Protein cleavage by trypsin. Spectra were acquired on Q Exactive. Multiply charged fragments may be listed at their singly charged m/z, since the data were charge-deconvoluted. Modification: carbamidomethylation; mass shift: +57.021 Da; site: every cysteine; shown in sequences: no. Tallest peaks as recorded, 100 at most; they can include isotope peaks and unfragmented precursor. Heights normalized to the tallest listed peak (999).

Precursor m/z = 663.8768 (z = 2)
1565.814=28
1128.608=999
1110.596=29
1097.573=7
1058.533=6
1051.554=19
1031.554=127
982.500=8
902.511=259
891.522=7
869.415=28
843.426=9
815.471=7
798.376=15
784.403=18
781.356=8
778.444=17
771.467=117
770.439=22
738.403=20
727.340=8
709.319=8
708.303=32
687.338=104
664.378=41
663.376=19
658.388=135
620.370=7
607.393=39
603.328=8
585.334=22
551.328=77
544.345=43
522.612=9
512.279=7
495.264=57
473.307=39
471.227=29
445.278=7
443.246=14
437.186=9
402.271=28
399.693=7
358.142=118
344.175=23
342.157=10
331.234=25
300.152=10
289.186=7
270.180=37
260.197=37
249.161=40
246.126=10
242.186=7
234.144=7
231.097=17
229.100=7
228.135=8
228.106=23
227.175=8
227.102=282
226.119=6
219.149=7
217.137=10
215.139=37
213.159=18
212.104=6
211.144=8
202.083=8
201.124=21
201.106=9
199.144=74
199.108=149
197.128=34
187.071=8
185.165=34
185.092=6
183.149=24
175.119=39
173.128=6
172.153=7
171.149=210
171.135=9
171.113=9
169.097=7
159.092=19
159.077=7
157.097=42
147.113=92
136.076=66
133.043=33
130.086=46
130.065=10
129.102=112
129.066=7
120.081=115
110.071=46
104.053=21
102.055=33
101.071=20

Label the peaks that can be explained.
147.113 y1, 260.197 y2, 331.234 y3, 402.271 y4, 473.307 y5, 544.345 y6, 658.388 y7, 771.467 y8, 902.511 y9, 1031.554 y10, 1128.608 y11, 199.144 b2, 129.102 y1-H2O, 130.086 y1-NH3, 242.186 y2-H2O, 443.246 y9-NH3++, 1110.596 y11-H2O, 171.149 a2, 197.128 VP internal, 199.108 PE-CO internal, 227.102 PE internal, 228.135 LN internal, 358.142 PEM internal, 471.227 PEML internal, 102.055 imm E, 104.053 imm M, 172.153 a2 13C, 228.106 PE internal 13C

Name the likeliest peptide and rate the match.
VVPEMLNAAAALK - 99%